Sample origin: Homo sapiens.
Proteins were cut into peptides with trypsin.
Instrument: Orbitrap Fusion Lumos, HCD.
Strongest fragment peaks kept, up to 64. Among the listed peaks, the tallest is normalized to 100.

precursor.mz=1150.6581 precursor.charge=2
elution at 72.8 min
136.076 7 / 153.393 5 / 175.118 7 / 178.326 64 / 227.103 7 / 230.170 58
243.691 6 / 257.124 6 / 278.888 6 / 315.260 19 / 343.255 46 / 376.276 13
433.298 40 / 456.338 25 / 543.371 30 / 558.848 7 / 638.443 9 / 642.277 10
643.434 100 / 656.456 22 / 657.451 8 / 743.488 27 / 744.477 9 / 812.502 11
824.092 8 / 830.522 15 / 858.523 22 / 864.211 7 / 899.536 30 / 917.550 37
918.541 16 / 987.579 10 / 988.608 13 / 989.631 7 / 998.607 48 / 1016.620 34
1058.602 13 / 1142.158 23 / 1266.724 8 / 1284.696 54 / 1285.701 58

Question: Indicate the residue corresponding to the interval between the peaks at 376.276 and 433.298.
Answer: Observed difference: 57.022. Matching residue: glycine (G). Residue mass: 57.021.

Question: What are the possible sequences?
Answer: [+229.1629]-IISLSSSVPEAESQPIGK[+229.1629], probability 99%

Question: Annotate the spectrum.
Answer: 643.43: y4 | 1285.70: y10 iso1 | 230.17: intact tag | 1284.70: y10 | 998.61: b8-H2O | 343.26: b1 | 433.30: y2 | 917.55: b7 | 1016.62: b8 | 543.37: b3 | 899.54: b7-H2O | 743.49: b5 | 456.34: b2 | 1142.16: prec-NH3²⁺ | 656.46: b4 | 858.52: y6 | 315.26: a1 | 830.52: b6 | 1058.60: y8 | 376.28: y1 | 812.50: b6-H2O | 642.28: internal PEAESQ | 638.44: b4-H2O | 227.10: internal PE